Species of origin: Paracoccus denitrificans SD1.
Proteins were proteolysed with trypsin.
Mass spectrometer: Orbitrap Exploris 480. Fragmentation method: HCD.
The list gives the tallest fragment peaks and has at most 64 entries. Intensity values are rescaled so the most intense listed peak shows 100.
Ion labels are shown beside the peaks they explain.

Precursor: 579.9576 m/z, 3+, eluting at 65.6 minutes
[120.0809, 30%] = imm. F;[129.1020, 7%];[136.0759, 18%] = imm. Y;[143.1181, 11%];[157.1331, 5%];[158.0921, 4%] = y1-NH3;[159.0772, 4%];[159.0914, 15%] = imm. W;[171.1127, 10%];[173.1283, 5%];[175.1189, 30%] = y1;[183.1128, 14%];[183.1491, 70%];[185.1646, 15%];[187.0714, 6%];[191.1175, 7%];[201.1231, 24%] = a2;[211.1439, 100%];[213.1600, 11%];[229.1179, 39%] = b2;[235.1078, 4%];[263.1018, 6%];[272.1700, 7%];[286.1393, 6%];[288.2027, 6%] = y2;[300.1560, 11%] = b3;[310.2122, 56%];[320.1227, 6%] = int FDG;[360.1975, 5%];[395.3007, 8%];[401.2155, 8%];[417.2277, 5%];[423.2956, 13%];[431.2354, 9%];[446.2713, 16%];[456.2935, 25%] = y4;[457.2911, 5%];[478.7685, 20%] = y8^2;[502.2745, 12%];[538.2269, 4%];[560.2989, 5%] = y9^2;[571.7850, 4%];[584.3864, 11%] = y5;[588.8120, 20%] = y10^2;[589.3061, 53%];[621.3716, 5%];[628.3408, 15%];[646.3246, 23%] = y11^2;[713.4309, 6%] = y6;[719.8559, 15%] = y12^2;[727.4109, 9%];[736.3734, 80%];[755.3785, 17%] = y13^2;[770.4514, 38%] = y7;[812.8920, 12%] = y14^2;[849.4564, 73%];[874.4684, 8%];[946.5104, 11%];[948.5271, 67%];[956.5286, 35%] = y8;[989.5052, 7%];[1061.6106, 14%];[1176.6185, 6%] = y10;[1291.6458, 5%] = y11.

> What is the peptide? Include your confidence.
* LDAFDGYWGEKPALR | 0.99

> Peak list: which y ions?
y1, y2, y4, y5, y6, y7, y8, y9, y10, y11, y12, y13 and y14.

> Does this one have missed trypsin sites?
None were missed.